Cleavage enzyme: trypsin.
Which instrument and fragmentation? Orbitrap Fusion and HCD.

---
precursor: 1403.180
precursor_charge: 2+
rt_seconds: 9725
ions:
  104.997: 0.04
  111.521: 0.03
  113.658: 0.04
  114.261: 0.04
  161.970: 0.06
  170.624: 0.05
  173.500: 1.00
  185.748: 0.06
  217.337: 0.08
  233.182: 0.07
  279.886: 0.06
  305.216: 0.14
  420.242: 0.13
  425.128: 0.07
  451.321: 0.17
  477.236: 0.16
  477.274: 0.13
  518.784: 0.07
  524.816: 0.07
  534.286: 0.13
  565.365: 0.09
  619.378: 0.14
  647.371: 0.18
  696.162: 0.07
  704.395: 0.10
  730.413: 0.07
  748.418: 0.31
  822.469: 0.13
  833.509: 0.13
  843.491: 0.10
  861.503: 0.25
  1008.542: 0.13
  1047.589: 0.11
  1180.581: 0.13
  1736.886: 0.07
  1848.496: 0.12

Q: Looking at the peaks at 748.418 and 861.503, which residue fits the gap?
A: Difference 113.085, in line with leucine or isoleucine (L/I) (residue mass 113.084).

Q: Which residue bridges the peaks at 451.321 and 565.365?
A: Gap 114.044: asparagine (N), residue mass 114.043.

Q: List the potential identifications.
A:
1) [TMTpro]-DNLTLWTSDM[Oxidation]QGDGEEQNK[TMTpro], probability 0.99

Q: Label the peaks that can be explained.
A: 451.321 -> y1, 565.365 -> y2, 822.469 -> y4, 1180.581 -> y8, 420.242 -> b1, 534.286 -> b2, 647.371 -> b3, 748.418 -> b4, 861.503 -> b5, 1047.589 -> b6, 730.413 -> b4-H2O, 843.491 -> b5-H2O, 619.378 -> a3, 833.509 -> a5, 305.216 -> tag ion